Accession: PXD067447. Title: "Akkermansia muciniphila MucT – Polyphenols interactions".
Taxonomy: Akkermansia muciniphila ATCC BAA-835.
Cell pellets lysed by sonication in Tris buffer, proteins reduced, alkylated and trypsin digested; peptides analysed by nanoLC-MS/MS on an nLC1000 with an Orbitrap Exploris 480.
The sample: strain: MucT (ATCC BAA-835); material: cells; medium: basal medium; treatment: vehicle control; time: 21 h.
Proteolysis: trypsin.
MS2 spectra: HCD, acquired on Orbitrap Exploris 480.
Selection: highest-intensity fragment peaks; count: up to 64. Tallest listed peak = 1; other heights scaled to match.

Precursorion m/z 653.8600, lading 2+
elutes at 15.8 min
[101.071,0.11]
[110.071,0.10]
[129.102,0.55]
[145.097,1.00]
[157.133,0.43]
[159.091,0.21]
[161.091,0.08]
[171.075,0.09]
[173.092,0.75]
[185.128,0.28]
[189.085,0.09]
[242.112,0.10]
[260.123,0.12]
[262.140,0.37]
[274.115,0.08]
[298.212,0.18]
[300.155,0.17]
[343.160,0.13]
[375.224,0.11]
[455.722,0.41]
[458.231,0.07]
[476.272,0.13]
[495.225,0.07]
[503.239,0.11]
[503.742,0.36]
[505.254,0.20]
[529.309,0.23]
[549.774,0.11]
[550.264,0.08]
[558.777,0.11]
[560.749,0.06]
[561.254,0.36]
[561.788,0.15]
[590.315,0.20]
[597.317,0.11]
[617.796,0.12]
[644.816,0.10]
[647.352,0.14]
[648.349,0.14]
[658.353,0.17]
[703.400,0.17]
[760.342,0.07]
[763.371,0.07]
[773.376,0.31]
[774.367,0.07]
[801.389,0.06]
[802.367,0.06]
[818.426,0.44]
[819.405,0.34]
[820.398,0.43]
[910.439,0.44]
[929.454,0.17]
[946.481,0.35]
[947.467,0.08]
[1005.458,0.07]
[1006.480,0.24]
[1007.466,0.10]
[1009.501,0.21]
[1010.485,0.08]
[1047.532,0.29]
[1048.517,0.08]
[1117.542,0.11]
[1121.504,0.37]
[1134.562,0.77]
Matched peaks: 910.439 [y8], 157.133 [a2], 455.722 [y8²⁺], 773.376 [y7], 185.128 [b2], 529.309 [y5], 1009.501 [y9], 505.254 [y9²⁺], 298.212 [b3], 658.353 [y6], 597.317 [y11²⁺], 110.071 [H immonium]
Suggested sequence: IAIVHDEPGVTR (0.99)
Calculated mass: 1305.7041 Da | Precursor error: +1.0 ppm | Cleavages seen: 7 of 11 | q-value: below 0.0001 | Species: Akkermansia muciniphila | Observed mass: 1305.705 Da
Probable co-eluting peptide: TASTQDLNTLKD (2+), giving 173.092 [b2], 260.123 [b3], 262.140 [y2], 375.224 [y3], 476.272 [y4], 590.315 [y5], 703.400 [y6], 818.426 [y7], 946.481 [y8], 1047.532 [y9], 1134.562 [y10]